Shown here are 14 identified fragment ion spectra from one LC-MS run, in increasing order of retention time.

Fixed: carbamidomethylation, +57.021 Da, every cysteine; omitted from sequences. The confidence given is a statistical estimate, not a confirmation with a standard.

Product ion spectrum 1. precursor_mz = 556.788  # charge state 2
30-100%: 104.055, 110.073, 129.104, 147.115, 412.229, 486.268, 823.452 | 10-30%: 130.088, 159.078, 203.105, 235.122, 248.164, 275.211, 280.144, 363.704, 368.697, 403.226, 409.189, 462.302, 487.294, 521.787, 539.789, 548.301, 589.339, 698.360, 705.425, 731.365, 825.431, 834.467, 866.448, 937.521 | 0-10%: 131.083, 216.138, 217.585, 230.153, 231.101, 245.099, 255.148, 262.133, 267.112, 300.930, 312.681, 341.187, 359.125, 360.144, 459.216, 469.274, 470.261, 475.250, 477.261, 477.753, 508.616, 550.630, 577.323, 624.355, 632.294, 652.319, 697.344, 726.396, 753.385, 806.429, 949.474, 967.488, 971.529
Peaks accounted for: [(147.115, "y1 +K"), (589.339, "y6"), (726.396, "y7 +H"), (363.704, "y7++"), (823.452, "y8 +P"), (412.229, "y8++"), (477.753, "y9++ +M"), (159.078, "b2 +SA"), (129.104, "y1-H2O"), (130.088, "y1-NH3"), (806.429, "y8-NH3"), (403.226, "y8-H2O++"), (131.083, "a2"), (104.055, "imm. M"), (110.073, "imm. H")]
Possible identities: {"SAMPHGVASQK": 0.99}

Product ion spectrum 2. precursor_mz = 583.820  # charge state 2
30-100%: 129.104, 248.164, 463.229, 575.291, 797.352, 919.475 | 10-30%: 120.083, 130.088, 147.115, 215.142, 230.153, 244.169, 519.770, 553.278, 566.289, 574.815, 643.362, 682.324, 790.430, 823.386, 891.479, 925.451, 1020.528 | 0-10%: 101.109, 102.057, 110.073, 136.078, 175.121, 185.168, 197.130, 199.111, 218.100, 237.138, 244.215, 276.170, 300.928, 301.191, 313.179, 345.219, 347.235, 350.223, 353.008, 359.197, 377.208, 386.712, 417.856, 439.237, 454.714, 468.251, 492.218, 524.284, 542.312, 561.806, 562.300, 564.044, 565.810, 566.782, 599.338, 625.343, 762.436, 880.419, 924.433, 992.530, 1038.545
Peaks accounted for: [(147.115, "y1 +K"), (248.164, "y2 +T"), (377.208, "y3 +E"), (524.284, "y4 +F"), (542.312, "b5"), (643.362, "b6 +T"), (790.430, "b7 +F"), (919.475, "b8 +E"), (1020.528, "b9 +T"), (129.104, "y1-H2O"), (130.088, "y1-NH3"), (230.153, "y2-H2O"), (359.197, "y3-H2O"), (880.419, "y8-NH3"), (313.179, "b6-H2O++"), (386.712, "b7-H2O++"), (762.436, "a7"), (891.479, "a8"), (992.530, "a9"), (574.815, "parent-H2O++"), (101.109, "imm. K"), (102.057, "imm. E"), (120.083, "imm. F")]
Possible identities: {"RIGNTTFETK": 0.99}

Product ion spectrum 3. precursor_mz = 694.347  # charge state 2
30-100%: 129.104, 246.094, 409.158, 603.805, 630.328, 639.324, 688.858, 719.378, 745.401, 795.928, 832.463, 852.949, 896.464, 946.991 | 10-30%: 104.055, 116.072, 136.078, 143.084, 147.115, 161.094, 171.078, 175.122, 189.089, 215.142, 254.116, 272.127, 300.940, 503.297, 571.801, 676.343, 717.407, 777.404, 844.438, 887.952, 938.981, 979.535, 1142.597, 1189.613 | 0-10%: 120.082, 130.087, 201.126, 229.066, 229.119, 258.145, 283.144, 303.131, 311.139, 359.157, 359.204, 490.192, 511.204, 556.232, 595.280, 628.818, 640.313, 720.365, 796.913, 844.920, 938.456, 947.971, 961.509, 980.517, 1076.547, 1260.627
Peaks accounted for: [(147.115, "y1 +K"), (503.297, "y4 +KNN"), (719.378, "y6 +TD"), (832.463, "y7 +I"), (979.535, "y8 +F"), (1142.597, "y9 +Y"), (571.801, "y9++"), (628.818, "y10++ +N"), (246.094, "b2 +MN"), (409.158, "b3 +Y"), (556.232, "b4 +F"), (129.104, "y1-H2O"), (130.087, "y1-NH3"), (229.066, "b2-NH3"), (104.055, "imm. M"), (120.082, "imm. F"), (136.078, "imm. Y")]
Possible identities: {"MNYFITDKNNK": 0.99}

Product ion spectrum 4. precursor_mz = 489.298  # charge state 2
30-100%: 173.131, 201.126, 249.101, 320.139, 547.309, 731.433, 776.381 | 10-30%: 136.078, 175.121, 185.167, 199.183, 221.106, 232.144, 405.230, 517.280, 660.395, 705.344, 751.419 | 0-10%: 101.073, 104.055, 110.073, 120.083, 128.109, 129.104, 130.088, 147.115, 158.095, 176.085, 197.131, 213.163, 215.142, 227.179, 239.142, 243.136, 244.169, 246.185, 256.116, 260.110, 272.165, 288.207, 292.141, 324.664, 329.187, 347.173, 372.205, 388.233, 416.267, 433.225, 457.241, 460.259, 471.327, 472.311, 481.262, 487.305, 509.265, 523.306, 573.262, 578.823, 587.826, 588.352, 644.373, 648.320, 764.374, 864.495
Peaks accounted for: [(175.121, "y1 +R"), (388.233, "y3 +VN"), (487.305, "y4 +V"), (588.352, "y5 +T"), (751.419, "y6 +Y"), (864.495, "y7 +L"), (227.179, "b2 +IL"), (158.095, "y1-NH3"), (199.183, "a2"), (136.078, "imm. Y")]
Possible identities: {"ILYTVVNR": 0.90}

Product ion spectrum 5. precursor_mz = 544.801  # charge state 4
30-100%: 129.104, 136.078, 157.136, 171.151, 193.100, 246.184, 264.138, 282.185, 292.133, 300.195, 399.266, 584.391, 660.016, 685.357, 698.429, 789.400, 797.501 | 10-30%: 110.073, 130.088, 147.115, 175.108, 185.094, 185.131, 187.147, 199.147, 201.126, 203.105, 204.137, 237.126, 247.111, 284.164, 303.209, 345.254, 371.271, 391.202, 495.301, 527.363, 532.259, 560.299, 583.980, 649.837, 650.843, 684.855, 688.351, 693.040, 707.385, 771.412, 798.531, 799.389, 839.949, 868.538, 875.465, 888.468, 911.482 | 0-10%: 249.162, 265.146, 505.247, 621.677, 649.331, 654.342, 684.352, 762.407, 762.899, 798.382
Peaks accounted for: [(147.115, "y1 +K"), (650.843, "y12++"), (707.385, "y13++ +L"), (771.412, "y14++ +Q"), (839.949, "y15++ +H"), (560.299, "y15+++"), (875.465, "y16++ +A"), (583.980, "y16+++"), (621.677, "y17+++ +I"), (660.016, "y18+++ +D"), (693.040, "y19+++ +V"), (199.147, "b2 +VV"), (129.104, "y1-H2O"), (130.088, "y1-NH3"), (762.407, "y14-H2O++"), (762.899, "y14-NH3++"), (171.151, "a2"), (110.073, "imm. H")]
Possible identities: {"VVDIAHQLSQRPQDLSGGQK": 0.90}

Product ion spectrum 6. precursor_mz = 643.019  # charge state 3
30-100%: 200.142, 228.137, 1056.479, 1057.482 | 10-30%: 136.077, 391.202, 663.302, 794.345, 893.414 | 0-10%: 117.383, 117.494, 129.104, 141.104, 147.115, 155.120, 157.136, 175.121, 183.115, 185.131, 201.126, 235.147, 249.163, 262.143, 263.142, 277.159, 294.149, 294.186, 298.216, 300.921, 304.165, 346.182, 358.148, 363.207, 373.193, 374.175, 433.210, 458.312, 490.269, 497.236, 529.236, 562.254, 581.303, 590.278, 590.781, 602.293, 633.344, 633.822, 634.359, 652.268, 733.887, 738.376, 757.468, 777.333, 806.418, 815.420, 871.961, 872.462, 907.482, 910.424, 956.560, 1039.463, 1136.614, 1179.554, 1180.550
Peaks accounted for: [(147.115, "y1 +K"), (294.186, "y2 +F"), (581.303, "y5 +TGE"), (733.887, "y13++"), (815.420, "y14++ +Y"), (871.961, "y15++ +L"), (907.482, "y16++ +A"), (185.131, "b2 +LA"), (298.216, "b3 +L"), (129.104, "y1-H2O"), (277.159, "y2-NH3"), (806.418, "y14-H2O++"), (157.136, "a2"), (136.077, "imm. Y"), (872.462, "y15++ M+1")]
Possible identities: {"LALYTQDADKKVTGEFK": 0.90}
Likely also present: NIYVMTEEER/2 at m/z 642.31, with y1 175.121, b2 228.137, y2 304.165, b3 391.202, y3 433.210, b4 490.269, y4 562.254, y5 663.302, y6 794.345, y7 893.414, y8 1056.479

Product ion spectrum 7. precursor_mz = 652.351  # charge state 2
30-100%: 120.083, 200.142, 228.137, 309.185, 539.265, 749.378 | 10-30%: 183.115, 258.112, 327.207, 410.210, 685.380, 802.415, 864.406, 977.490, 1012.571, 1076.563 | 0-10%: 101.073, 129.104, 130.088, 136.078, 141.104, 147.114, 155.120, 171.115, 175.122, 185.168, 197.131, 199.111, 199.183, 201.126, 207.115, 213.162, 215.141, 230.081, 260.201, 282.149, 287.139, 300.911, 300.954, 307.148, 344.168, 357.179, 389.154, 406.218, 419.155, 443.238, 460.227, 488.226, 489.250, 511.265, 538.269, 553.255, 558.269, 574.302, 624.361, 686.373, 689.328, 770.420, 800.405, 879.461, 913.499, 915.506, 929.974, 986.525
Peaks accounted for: [(147.114, "y1 +K"), (307.148, "y2 +C"), (406.218, "y3 +V"), (553.255, "y4 +M[Oxidation]"), (749.378, "y6 +PV"), (864.406, "y7 +D"), (977.490, "y8 +I"), (489.250, "y8++"), (1076.563, "y9 +V"), (228.137, "b2 +NI"), (327.207, "b3 +V"), (129.104, "y1-H2O"), (130.088, "y1-NH3"), (685.380, "y6-CH4SO"), (800.405, "y7-CH4SO"), (913.499, "y8-CH4SO"), (200.142, "a2"), (185.168, "internal-IV-CO"), (197.131, "internal-PV"), (213.162, "internal-IV"), (344.168, "internal-PVM[Oxidation]"), (443.238, "internal-PVM[Oxidation]V")]
Possible identities: {"NIVIDPVM[Oxidation]VCK": 0.99}
Likely also present: GFNALLDEQAAR/2 at m/z 652.84, with y1 175.122, y5 574.302, y6 689.328, y7 802.415, y8 915.506

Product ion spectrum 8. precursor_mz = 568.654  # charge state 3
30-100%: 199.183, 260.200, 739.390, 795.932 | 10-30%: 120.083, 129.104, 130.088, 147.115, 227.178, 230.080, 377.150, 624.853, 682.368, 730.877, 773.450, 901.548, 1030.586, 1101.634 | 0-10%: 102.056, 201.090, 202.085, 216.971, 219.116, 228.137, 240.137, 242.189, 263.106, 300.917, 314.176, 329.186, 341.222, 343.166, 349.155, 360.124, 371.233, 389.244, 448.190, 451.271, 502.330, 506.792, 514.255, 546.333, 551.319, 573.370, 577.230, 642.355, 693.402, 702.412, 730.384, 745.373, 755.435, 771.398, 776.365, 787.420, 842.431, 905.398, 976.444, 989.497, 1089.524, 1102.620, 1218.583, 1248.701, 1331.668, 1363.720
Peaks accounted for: [(147.115, "y1 +K"), (260.200, "y2 +I"), (389.244, "y3 +E"), (502.330, "y4 +L"), (573.370, "y5 +A"), (702.412, "y6 +E"), (773.450, "y7 +A"), (901.548, "y8 +K"), (1030.586, "y9 +E"), (1101.634, "y10 +A"), (551.319, "y10++"), (1248.701, "y11 +F"), (624.853, "y11++"), (1363.720, "y12 +D"), (682.368, "y12++"), (739.390, "y13++ +N"), (795.932, "y14++ +I"), (227.178, "b2 +II"), (341.222, "b3 +N"), (129.104, "y1-H2O"), (130.088, "y1-NH3"), (242.189, "y2-H2O"), (371.233, "y3-H2O"), (755.435, "y7-H2O"), (506.792, "y9-H2O++"), (730.384, "y13-H2O++"), (730.877, "y13-NH3++"), (787.420, "y14-NH3++"), (199.183, "a2"), (201.090, "internal-AE"), (202.085, "internal-ND-CO"), (219.116, "internal-FA"), (228.137, "internal-IN"), (230.080, "internal-ND"), (263.106, "internal-DF"), (314.176, "internal-EAL"), (329.186, "internal-AEK"), (343.166, "internal-IND"), (377.150, "internal-NDF"), (448.190, "internal-NDFA"), (102.056, "imm. E"), (120.083, "imm. F")]
Possible identities: {"IINDFAEKAEALEIK": 0.99}

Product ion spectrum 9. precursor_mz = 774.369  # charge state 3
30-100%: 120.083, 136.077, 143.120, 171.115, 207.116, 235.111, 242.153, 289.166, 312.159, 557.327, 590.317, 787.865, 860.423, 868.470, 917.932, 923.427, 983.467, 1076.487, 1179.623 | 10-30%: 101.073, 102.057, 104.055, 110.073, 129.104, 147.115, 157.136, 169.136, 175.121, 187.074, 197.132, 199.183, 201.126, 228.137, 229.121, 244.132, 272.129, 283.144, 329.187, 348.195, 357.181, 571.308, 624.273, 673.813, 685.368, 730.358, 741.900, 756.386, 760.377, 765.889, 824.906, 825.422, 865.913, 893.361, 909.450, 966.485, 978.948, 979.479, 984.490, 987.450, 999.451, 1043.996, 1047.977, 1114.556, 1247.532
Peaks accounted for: [(175.121, "y1 +R"), (289.166, "y2 +N"), (999.451, "y8"), (1247.532, "y10 +TM[Oxidation]"), (624.273, "y10++"), (673.813, "y11++ +V"), (787.865, "y13++ +DI"), (865.913, "y15++ +GV"), (923.427, "y16++ +D"), (987.450, "y17++ +Q"), (1043.996, "y18++ +L"), (235.111, "b2 +SF"), (348.195, "b3 +L"), (978.948, "y17-NH3++"), (207.116, "a2"), (272.129, "internal-DGV"), (357.181, "internal-LQD"), (101.073, "imm. Q"), (104.055, "imm. M"), (110.073, "imm. H"), (120.083, "imm. F")]
Possible identities: {"SFLQDGVDIVTM[Oxidation]GNHTWDNR": 0.90}

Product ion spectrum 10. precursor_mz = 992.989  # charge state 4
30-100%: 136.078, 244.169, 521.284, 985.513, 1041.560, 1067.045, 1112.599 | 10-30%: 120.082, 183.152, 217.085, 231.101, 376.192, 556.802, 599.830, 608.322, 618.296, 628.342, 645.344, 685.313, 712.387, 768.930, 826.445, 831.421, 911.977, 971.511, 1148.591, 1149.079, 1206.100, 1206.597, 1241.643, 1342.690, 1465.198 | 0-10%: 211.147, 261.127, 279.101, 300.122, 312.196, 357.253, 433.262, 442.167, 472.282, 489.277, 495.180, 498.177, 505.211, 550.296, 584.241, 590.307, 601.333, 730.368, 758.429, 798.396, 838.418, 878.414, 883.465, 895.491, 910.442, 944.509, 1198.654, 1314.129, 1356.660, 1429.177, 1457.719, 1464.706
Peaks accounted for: [(244.169, "y2 +PK"), (357.253, "y3 +L"), (472.282, "y4 +D"), (601.333, "y5 +E"), (730.368, "y6 +E"), (831.421, "y7 +T"), (944.509, "y8 +I"), (1041.560, "y9 +P"), (521.284, "y9++"), (1112.599, "y10 +A"), (556.802, "y10++"), (1241.643, "y11 +E"), (1342.690, "y12 +T"), (1457.719, "y13 +D"), (433.262, "b3 +RLY"), (645.344, "b5 +PD"), (758.429, "b6 +I"), (895.491, "b7 +H"), (550.296, "b9++ +FG"), (1198.654, "b10 +V"), (599.830, "b10++"), (628.342, "b11++ +G"), (712.387, "b13++ +PA"), (768.930, "b14++ +I"), (826.445, "b15++ +D"), (883.465, "b16++ +N"), (911.977, "b17++ +G"), (608.322, "b17+++"), (985.513, "b18++ +F"), (1067.045, "b19++ +Y"), (1206.100, "b21++ +YD"), (1314.129, "b23++ +TD"), (1429.177, "b25++ +TE"), (1464.706, "b26++ +A"), (183.152, "internal-PI-CO"), (211.147, "internal-PI"), (217.085, "internal-DT"), (231.101, "internal-TE"), (261.127, "internal-YP"), (279.101, "internal-YD"), (312.196, "internal-PIT"), (442.167, "internal-YYD"), (495.180, "internal-YDTD"), (685.313, "internal-PITEED"), (120.082, "imm. F"), (136.078, "imm. Y"), (1206.597, "b21++ M+1"), (1465.198, "b26++ M+1")]
Possible identities: {"RLYPDIHFGVGPAIDNGFYYDTDTEAPITEEDLPK": 0.99}

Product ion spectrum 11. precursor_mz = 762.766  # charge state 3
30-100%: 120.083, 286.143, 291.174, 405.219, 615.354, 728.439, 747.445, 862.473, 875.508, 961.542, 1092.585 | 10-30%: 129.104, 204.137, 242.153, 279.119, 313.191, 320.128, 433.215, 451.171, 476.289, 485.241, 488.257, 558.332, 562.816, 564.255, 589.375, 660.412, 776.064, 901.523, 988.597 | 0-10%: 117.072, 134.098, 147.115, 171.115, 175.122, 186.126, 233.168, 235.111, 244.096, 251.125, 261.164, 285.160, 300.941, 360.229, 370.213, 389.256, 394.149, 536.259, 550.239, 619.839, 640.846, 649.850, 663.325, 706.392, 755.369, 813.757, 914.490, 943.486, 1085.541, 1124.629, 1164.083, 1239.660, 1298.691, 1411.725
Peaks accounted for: [(147.115, "y1 +K"), (204.137, "y2 +G"), (360.229, "y4 +GV"), (558.332, "y6 +PT"), (615.354, "y7 +G"), (728.439, "y8 +L"), (875.508, "y9 +F"), (988.597, "y10 +L"), (901.523, "y18++"), (242.153, "b3 +AGL"), (370.213, "b4 +Q"), (485.241, "b5 +D"), (1298.691, "b13"), (649.850, "b13++"), (706.392, "b14++ +L"), (129.104, "y1-H2O"), (186.126, "y2-H2O"), (640.846, "b13-H2O++"), (313.191, "internal-PSK"), (405.219, "internal-LGSF"), (120.083, "imm. F")]
Possible identities: {"AGLQDPSKPLGSFLFLGPTGVGK": 0.99}
Likely also present: LGDFMVDSALSTLR/2 at m/z 762.90, with b2 171.115, y1 175.122, b3 286.143, y3 389.256, b4 433.215, y4 476.289, b5 564.255, y5 589.375, y6 660.412, b6 663.325, y7 747.445, y8 862.473, y9 961.542, y10 1092.585, y11 1239.660

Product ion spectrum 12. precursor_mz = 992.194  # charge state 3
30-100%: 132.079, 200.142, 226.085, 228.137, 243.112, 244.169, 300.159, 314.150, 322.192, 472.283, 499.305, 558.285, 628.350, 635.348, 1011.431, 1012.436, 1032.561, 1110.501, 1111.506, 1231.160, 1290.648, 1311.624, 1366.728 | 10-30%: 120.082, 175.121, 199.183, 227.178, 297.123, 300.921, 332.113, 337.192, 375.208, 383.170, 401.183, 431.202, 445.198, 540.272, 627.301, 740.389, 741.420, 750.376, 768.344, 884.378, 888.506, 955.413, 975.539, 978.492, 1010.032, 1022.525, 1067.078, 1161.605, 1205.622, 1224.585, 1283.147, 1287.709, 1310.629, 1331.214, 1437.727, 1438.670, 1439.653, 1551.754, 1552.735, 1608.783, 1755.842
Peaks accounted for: [(472.283, "y4"), (635.348, "y5 +Y"), (750.376, "y6 +D"), (978.492, "y8 +DI"), (1205.622, "y10 +NL"), (1010.032, "y17++"), (1231.160, "y21++"), (1287.709, "y22++ +I"), (1331.214, "y23++ +S"), (1366.728, "y24++ +A"), (243.112, "b2 +NQ"), (314.150, "b3 +A"), (401.183, "b4 +S"), (226.085, "b2-NH3"), (297.123, "b3-NH3"), (383.170, "b4-H2O"), (1161.605, "b21-H2O++"), (332.113, "internal-SED"), (445.198, "internal-ISED")]
Possible identities: {"NQASISELIISEDKQLNLDIDYPVEK": 0.90}

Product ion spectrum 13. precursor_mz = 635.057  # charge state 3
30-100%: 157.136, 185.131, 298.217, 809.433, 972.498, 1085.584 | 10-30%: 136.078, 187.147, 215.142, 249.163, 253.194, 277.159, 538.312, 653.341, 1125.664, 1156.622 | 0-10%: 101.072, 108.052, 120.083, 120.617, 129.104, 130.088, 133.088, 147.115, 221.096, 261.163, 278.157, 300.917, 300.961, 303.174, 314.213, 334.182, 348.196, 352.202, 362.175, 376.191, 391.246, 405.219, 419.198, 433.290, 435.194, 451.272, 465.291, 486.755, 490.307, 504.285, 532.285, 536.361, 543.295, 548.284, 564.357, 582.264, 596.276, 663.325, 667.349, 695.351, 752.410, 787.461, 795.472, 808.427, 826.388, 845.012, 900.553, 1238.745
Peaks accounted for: [(147.115, "y1 +K"), (187.147, "y3++ +LL"), (787.461, "y7"), (900.553, "y8 +I"), (1125.664, "y10 +PQ"), (1238.745, "y11 +L"), (795.472, "y14++ +LTH"), (845.012, "y15++ +V"), (215.142, "b2 +TL"), (314.213, "b3 +V"), (129.104, "y1-H2O"), (130.088, "y1-NH3"), (101.072, "imm. Q")]
Possible identities: {"TLVLTHLPQIGDLELLK": 0.90}
Likely also present: IALYGVDFLMK/2 at m/z 635.36, with b2 185.131, y2 278.157, b3 298.217, y4 538.312, y5 653.341, y6 752.410, y7 809.433, y8 972.498, y9 1085.584, y10 1156.622

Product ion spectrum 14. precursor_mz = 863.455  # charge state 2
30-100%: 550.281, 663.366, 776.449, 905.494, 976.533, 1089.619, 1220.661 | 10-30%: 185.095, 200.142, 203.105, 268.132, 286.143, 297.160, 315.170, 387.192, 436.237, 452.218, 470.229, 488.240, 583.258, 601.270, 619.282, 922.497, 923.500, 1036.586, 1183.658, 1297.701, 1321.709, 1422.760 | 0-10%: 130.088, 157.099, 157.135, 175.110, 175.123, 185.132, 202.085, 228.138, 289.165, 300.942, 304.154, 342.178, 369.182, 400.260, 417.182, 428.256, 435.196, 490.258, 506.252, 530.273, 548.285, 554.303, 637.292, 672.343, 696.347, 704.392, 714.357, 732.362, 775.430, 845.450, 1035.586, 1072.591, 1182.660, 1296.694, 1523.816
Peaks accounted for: [(175.123, "y1 +R"), (289.165, "y2 +N"), (436.237, "y3 +F"), (550.281, "y4 +N"), (663.366, "y5 +L"), (776.449, "y6 +I"), (905.494, "y7 +E"), (976.533, "y8 +A"), (1089.619, "y9 +I"), (1220.661, "y10 +M"), (1321.709, "y11 +T"), (1422.760, "y12 +T"), (1523.816, "y13 +T"), (203.105, "b2 +TT"), (304.154, "b3 +T"), (506.252, "b5 +TT"), (637.292, "b6 +M"), (1072.591, "y9-NH3"), (185.095, "b2-H2O"), (286.143, "b3-H2O"), (387.192, "b4-H2O"), (488.240, "b5-H2O"), (619.282, "b6-H2O"), (732.362, "b7-H2O"), (175.110, "a2"), (157.135, "internal-IA-CO"), (185.132, "internal-IA"), (200.142, "internal-LN-CO"), (228.138, "internal-LN"), (435.196, "internal-TTTM")]
Possible identities: {"TTTTTMIAEILNFNR": 0.99}
Likely also present: ISNINFLFATIDEVK/2 at m/z 862.48, with b3 315.170, b4 428.256, y4 490.258, y6 704.392, y7 775.430, y8 922.497, y9 1035.586, y10 1182.660, y11 1296.694

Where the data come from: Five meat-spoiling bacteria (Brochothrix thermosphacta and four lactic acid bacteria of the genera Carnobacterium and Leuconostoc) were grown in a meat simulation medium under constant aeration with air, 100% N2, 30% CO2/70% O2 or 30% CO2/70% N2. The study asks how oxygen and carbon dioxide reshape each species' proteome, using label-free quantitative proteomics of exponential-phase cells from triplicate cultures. The sample: material: bacterial cells; medium: meat simulation medium; time: exponential growth phase. Protease for the digest: trypsin. The instrument in this experiment was Q Exactive HF-X; ions were fragmented by HCD.